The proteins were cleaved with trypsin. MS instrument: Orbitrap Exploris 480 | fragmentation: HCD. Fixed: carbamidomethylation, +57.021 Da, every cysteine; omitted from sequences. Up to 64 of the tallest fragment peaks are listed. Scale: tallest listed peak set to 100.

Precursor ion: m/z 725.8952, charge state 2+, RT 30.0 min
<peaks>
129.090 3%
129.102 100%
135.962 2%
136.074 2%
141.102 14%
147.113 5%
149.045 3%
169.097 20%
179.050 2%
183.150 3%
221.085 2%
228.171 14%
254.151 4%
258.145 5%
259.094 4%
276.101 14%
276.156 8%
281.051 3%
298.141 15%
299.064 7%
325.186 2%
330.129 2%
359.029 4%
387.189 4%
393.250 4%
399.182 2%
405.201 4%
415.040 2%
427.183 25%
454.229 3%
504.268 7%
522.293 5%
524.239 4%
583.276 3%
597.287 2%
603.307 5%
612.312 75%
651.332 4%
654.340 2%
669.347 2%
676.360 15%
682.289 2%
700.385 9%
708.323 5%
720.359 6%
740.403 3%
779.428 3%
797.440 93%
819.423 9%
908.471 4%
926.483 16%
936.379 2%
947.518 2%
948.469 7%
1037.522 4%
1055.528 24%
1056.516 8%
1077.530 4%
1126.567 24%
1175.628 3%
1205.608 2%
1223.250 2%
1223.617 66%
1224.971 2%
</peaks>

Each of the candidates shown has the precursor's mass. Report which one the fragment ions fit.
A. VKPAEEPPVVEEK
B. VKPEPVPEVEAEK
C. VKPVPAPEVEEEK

VKPAEEPPVVEEK, labeled A. Matched ions (b and y): 16 for A, 8 for B and 9 for C.

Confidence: secure, 99%
Annotation: y1-H2O at 129.102; internal PA-CO at 141.102; y1 at 147.113; internal PA at 169.097; b2 at 228.171; y2-H2O at 258.145; internal EE at 259.094; y2 at 276.156; internal PAE at 298.141; internal AEE at 330.129; y3-H2O at 387.189; internal PPVV at 393.250; y3 at 405.201; internal PAEE at 427.183; y4 at 504.268; internal PPVVE at 522.293; internal PAEEP at 524.239; y11-H2O 2+ at 603.307; y11 2+ at 612.312; internal PPVVEE at 651.332; b6 at 654.340; y12 2+ at 676.360; y6 at 700.385; y7-H2O at 779.428; y7 at 797.440; y8-H2O at 908.471; y8 at 926.483; b9 at 947.518; y9-H2O at 1037.522; y9 at 1055.528; y10 at 1126.567; b11 at 1175.628; y11-H2O at 1205.608; y11 at 1223.617